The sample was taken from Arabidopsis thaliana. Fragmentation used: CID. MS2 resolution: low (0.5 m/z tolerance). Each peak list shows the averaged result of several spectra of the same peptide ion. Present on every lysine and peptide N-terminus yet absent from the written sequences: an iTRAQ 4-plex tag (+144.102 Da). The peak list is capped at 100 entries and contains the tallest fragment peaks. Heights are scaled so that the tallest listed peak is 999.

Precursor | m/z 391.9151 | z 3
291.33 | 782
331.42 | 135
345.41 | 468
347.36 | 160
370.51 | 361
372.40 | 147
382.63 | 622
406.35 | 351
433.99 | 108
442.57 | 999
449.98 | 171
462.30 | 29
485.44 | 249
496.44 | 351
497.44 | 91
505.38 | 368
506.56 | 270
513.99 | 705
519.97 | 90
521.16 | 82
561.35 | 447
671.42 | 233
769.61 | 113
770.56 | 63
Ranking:
1. RLQAGVNK (probable, 90%)
Formula: C45[13C]6H92N16[15N]2O13 | Matched intensity: 33% | Protein's organism: Arabidopsis thaliana
Explained peaks: 291.33 y1, 561.35 y4, 769.61 b6, 442.57 b7^2, 770.56 b6+i